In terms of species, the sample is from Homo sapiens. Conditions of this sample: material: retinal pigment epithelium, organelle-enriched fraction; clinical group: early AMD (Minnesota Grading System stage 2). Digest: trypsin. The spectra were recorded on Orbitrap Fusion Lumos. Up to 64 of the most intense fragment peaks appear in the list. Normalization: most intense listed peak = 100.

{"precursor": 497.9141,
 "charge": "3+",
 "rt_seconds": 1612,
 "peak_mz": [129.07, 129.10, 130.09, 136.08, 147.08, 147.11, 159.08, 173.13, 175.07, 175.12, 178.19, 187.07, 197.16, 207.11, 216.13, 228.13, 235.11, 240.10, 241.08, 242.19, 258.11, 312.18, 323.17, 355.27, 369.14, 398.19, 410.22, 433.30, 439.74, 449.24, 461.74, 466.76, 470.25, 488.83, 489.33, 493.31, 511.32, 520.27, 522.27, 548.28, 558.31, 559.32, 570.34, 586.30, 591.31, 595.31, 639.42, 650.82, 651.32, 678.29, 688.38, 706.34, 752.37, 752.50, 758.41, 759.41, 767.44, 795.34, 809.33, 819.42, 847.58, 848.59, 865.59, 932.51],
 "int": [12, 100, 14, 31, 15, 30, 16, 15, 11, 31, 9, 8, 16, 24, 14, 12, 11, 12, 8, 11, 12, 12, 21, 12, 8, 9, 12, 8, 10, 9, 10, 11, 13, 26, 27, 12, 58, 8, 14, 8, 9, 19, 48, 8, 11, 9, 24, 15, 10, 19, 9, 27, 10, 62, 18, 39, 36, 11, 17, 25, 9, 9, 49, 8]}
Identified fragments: 175.12 y1, 312.18 y2, 449.24 y3, 520.27 y4, 591.31 y5, 706.34 y6, 819.42 y7, 410.22 y7++, 932.51 y8, 466.76 y8++, 595.31 y10++, 175.07 b2, 522.27 y9-NH3++, 586.30 y10-H2O++, 650.82 y11-NH3++, 147.08 a2
Possible identities:
#1 SSQEQLLDAAHHR: firm, 99%
Mods: none; Calculated monoisotopic mass: 1490.7226 Da; Error: -1.4 ppm; Matched intensity: 19%; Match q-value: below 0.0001; Source protein: Bridge-like lipid transfer protein family member 1 (BLTP1, Q2LD37); Species: Homo sapiens; Measured neutral mass: 1490.720 Da